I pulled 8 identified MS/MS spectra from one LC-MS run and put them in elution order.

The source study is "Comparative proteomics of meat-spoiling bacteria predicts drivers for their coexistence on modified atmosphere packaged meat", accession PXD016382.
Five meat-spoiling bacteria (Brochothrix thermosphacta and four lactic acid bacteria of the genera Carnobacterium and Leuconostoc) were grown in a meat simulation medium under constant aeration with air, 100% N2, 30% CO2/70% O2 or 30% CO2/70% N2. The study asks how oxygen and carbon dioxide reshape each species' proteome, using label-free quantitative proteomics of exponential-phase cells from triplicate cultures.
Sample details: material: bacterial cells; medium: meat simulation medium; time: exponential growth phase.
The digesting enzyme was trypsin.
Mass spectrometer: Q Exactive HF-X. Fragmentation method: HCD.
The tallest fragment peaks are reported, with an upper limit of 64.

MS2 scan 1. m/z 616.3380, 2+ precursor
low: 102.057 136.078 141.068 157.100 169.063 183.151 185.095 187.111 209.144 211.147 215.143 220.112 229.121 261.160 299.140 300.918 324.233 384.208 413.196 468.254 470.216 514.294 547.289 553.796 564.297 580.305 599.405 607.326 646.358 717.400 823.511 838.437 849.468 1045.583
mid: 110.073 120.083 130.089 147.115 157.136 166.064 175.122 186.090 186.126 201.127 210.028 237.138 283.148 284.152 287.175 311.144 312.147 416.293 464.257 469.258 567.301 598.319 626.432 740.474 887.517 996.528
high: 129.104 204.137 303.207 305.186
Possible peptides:
  ANGTM(ox)NPLIVGK as its M+1 isotope: confident
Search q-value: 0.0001
Order taken from the database: A1-N2, G3-T4, P7-L8
Fragment matches: y1-H2O+ = 129.104, y1-NH3+ = 130.089, y1+ = 147.115, b2-NH3+ = 169.063, b2+ = 186.090, y2-H2O+ = 186.126, y2-NH3+ = 187.111, y2+ = 204.137, y3+ = 303.207, internal PLI = 324.233, y4+ = 416.293, y10-H2O++ = 514.294, parent-NH3++ = 607.326, y6+ = 626.432, y7+ = 740.474, y8-CH4SO+ = 823.511, y8+ = 887.517, y10+ = 1045.583

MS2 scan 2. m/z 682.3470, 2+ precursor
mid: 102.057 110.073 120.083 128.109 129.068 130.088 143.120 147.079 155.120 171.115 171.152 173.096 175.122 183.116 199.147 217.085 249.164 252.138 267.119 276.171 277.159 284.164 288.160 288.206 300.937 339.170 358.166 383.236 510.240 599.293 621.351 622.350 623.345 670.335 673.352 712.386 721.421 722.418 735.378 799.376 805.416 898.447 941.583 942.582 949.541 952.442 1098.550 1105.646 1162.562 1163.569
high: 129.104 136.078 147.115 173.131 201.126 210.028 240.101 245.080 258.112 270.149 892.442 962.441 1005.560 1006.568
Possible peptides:
  VTSIYEAAM(ox)AYK as its M+1 isotope: confident
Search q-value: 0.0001
Order taken from the database: V1-T2, A8-Y11
Fragment matches: imm(E) = 102.057, y1-H2O+ = 129.104, y1-NH3+ = 130.088, imm(Y) = 136.078, y1+ = 147.115, a2+ = 173.131, b2-H2O+ = 183.116, b2+ = 201.126, b3-H2O+ = 270.149, b3+ = 288.160, b4-H2O+ = 383.236, y5+ = 599.293, y6+ = 670.335, y7-CH4SO+ = 735.378, y7+ = 799.376, y8-CH4SO+ = 898.447, y8+ = 962.441, y10+ = 1162.562, y10+ isotope = 1163.569

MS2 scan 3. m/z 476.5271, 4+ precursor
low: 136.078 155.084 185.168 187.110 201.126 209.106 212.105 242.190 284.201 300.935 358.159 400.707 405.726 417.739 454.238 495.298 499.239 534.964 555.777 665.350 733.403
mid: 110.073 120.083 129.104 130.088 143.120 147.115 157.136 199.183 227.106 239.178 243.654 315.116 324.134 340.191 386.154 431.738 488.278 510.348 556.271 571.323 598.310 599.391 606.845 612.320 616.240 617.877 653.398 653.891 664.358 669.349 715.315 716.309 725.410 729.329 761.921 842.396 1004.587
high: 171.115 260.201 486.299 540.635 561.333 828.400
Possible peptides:
  VALPGGCAIGSRPVDLHLK: confident
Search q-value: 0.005
Order taken from the database: V1-A2, G10-D15, L16-H17
Fragment matches: imm(H) = 110.073, y1-H2O+ = 129.104, y1-NH3+ = 130.088, a2+ = 143.120, y1+ = 147.115, internal PG = 155.084, b2+ = 171.115, internal PGG = 212.105, y2-H2O+ = 242.190, y2+ = 260.201, b3+ = 284.201, internal PGGC = 315.116, internal PGGCA = 386.154, y16++++ = 405.726, b6+ = 495.298, internal PGGCAI = 499.239, y4+ = 510.348, y16+++ = 540.635, y10++ = 561.333, b7+ = 598.310, y11++ = 617.877, y12++ = 653.398, b8+ = 669.349, y15++ = 761.921

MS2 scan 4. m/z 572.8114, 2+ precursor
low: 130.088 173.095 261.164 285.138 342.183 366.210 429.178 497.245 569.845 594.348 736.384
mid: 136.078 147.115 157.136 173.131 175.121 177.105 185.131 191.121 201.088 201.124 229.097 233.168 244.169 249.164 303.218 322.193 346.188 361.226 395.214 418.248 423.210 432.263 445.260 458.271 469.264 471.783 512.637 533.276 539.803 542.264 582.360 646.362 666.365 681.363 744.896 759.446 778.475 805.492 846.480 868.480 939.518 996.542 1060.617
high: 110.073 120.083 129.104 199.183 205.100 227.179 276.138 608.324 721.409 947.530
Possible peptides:
  FGAFIYVGNR as its M+1 isotope: confident
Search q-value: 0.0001
Order taken from the database: G8-N9
Fragment matches: imm(F) = 120.083, imm(Y) = 136.078, y1+ = 175.121, a2+ = 177.105, b2+ = 205.100, b3+ = 276.138, y3+ = 346.188, a4+ = 395.214, b4+ = 423.210, y4+ = 445.260, y5+ = 608.324, y6+ = 721.409, y7+ = 868.480, y8+ = 939.518, y9+ = 996.542

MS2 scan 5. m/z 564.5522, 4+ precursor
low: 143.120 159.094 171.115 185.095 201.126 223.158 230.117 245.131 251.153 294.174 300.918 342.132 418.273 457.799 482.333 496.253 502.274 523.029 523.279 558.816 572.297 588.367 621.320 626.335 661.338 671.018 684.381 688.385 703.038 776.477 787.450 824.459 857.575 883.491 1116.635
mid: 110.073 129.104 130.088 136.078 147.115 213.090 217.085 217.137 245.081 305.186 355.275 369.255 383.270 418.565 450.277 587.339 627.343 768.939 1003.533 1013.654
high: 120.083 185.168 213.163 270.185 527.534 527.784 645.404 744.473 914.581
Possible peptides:
  FPDETQGLIHISEVTHGFVK as its M+1 isotope: confident
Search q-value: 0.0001
Order taken from the database: D3-E4, T5-Q6, G7-I9, S12-E13, F18-V19
Fragment matches: imm(H) = 110.073, imm(F) = 120.083, y1-H2O+ = 129.104, y1-NH3+ = 130.088, y1+ = 147.115, a2+ = 217.137, b2+ = 245.131, y5++ = 294.174, internal PDE = 342.132, y11+++ = 418.565, y4+ = 450.277, y9++ = 502.274, y19++++ = 527.534, y19++++ isotope = 527.784, y10++ = 558.816, y5+ = 587.339, b17+++ = 621.320, b11++ = 626.335, y11++ = 627.343, b12-NH3++ = 661.338, y6+ = 688.385, y19+++ = 703.038, y14++ = 768.939, y7+ = 787.450, y15-NH3++ = 824.459, y16++ = 883.491, y9+ = 1003.533

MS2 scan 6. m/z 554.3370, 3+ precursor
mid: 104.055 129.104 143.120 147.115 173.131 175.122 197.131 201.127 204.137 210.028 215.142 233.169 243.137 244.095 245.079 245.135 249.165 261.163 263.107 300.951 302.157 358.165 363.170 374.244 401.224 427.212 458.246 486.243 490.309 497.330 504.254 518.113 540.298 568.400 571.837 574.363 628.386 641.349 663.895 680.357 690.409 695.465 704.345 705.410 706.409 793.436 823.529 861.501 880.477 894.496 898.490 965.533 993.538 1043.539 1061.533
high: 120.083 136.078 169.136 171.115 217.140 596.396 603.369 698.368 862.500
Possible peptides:
  RLVQVVAGFSPLFAR as its M+1 isotope: confident
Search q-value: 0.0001
Order taken from the database: R1-Q4, P11-A14
Fragment matches: imm(F) = 120.083, y1+ = 175.122, b4++ = 249.165, internal AGFS = 363.170, b4+ = 497.330, a5+ = 568.400, b5+ = 596.396, y5+ = 603.369, y6+ = 690.409, b6+ = 695.465, b8+ = 823.529, y8+ = 894.496, y9+ = 965.533

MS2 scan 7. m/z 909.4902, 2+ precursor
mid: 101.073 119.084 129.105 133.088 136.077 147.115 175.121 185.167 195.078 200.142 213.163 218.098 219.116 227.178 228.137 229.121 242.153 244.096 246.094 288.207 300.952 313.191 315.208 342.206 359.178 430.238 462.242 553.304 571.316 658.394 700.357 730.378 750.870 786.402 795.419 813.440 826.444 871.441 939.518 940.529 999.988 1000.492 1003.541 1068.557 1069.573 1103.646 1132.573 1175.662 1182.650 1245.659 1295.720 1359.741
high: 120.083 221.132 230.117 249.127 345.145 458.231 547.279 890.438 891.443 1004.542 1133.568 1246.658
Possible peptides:
  TQDILLEIGLEEM(ox)PAK as its M+2 isotope: confident
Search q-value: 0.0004
Order taken from the database: T1-Q2, G9-E12, P14-A15
Fragment matches: imm(Q) = 101.073, y1-H2O+ = 129.105, y1+ = 147.115, y2-H2O+ = 200.142, b2+ = 230.117, y3+ = 315.208, internal DIL = 342.206, b3+ = 345.145, a4+ = 430.238, b4+ = 458.231, y4+ = 462.242, b5-H2O+ = 553.304, b5+ = 571.316, b7+ = 813.440, y8-CH4SO+ = 826.444, y8+ = 890.438, y8+ isotope = 891.443, y10+ = 1132.573, y10+ isotope = 1133.568, y11+ = 1245.659, y11+ isotope = 1246.658

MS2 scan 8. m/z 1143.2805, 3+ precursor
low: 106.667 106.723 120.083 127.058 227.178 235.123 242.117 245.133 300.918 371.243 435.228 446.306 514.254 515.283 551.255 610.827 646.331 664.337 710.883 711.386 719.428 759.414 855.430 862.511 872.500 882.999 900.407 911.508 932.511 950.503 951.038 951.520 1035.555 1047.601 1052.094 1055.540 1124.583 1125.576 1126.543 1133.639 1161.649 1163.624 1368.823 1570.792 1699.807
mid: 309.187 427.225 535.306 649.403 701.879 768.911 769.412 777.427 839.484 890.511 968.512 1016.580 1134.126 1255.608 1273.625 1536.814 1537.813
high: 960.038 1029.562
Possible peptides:
  ILTDIGHEGVQGLSLLGGEPFMNTQVC(cam)LSLVK as its M+2 isotope: fairly confident
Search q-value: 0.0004
Order taken from the database: T3-V10, L13-S14, L15-E19, P20-M22, T24-V26, C27-L28, S29-K32
Fragment matches: imm(F) = 120.083, b2+ = 227.178, y4+ = 446.306, b12++ = 610.827, b14-H2O++ = 701.879, b14++ = 710.883, b14++ isotope = 711.386, y6+ = 719.428, y13++ = 768.911, y13++ isotope = 769.412, b10+ = 1035.555, y9+ = 1047.601, b22-NH3++ = 1124.583, y10+ = 1161.649, b11+ = 1163.624, y13+ = 1536.814, y13+ isotope = 1537.813